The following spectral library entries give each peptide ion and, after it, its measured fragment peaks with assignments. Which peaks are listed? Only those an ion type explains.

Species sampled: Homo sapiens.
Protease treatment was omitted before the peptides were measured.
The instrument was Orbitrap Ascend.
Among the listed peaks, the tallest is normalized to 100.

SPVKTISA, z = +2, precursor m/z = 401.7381
157.097/40 a2 | 159.076/9 y2-H2O | 177.087/42 y2 | 185.092/15 b2 | 284.161/6 b3 |
313.699/9 b6++ | 325.224/9 int(PVK) | 329.219/5 int(VKT) | 349.216/5 y7-H2O++ | 412.255/9 b4 |
442.303/4 int(VKTI) | 495.294/11 b5-H2O | 513.304/9 b5 | 519.314/27 y5 | 598.393/45 a6 |
600.371/5 y6-H2O | 608.377/30 b6-H2O | 618.385/41 y6 | 626.388/11 b6 | 713.417/5 b7 |
715.434/100 y7
Probability: 99%